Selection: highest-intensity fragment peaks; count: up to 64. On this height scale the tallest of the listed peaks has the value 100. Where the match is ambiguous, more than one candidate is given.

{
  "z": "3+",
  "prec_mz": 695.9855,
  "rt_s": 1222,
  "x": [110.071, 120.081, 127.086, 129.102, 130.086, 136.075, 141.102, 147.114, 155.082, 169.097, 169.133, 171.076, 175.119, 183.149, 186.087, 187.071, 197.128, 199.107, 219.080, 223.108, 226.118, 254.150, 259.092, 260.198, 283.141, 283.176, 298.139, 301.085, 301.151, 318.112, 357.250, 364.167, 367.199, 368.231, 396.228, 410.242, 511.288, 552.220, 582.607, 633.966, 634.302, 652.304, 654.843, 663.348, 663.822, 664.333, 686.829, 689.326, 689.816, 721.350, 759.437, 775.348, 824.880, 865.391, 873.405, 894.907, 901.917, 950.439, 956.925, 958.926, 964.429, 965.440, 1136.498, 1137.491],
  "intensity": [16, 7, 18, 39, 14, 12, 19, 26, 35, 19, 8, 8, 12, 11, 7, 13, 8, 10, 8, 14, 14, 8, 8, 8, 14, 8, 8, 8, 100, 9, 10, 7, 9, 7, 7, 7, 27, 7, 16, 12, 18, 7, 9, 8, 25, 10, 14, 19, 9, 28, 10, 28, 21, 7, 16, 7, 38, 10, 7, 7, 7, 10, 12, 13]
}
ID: GEPGPVGDQGERGEPGAEGYK, probability 90%
Mods: none
Calculated mass: 2084.9399 Da
Intensity explained: 35%
Assigned peaks: y1-H2O 129.10, y1-NH3 130.09, imm(Y) 136.08, y1 147.11, b2 187.07, PGA internal 226.12, GPV internal 254.15, y3 367.20, y19^3 633.97, y19^3 13C 634.30, y13^2 689.33, y7 721.35, y15^2 775.35, y16^2 824.88, y17^2 873.41, y18^2 901.92, y19^2 950.44

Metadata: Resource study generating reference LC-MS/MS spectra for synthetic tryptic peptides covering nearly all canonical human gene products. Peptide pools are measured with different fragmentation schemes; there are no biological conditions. Conditions of this sample: run type: standard. Fragmentation was done with HCD. Material: synthetic peptides.